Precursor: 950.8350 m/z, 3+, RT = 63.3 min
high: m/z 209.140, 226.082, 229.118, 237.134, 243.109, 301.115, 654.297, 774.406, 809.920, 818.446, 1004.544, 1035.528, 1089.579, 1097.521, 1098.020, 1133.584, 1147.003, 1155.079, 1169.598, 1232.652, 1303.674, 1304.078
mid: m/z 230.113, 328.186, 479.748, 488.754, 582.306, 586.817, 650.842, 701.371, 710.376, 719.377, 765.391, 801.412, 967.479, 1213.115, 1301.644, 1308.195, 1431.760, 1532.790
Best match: HVMTLHVSALTQTQAVEGEIDLAKMK
Match confidence: 90%
Elemental formula: C123H208N34O39S2; Calculated monoisotopic mass: 2849.4779 Da; Error: +1.8 ppm; Matched intensity: 58%; Bonds covered: 12 of 25; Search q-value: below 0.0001; Precursor neutral mass: 2849.483 Da
Fragment ions:
ion	m/z
a(2)	209.140
internal VE	229.118
internal TQ	230.113
b(2)	237.134
b(9)-H2O^2	479.748
b(9)^2	488.754
b(5)	582.306
b(11)-H2O^2	586.817
b(12)-H2O^2	650.842
b(13)-H2O^2	701.371
b(13)^2	710.376
b(6)	719.377
b(14)-H2O^2	765.391
b(14)^2	774.406
b(15)-NH3^2	801.412
b(15)^2	809.920
b(7)	818.446
y(9)	1004.544
b(10)	1089.579
y(10)	1133.584
y(11)	1232.652
b(12)-NH3	1301.644
y(12)	1303.674
y(13)	1431.760
y(14)	1532.790

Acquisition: Sample from Mus musculus. The study asks how the Xist-binding protein SPEN mediates gene silencing during X-chromosome loss of activity in mouse embryos and embryonic stem cells. Proteomics after GFP-trap pull-down from nuclear extracts was used to identify protein partners of SPEN's SPOC domain. Conditions of this sample: material: nuclear extract; extract: GFP-trap immunoprecipitate. The peptides result from digestion with trypsin. Which instrument and fragmentation? Q Exactive HF-X and HCD.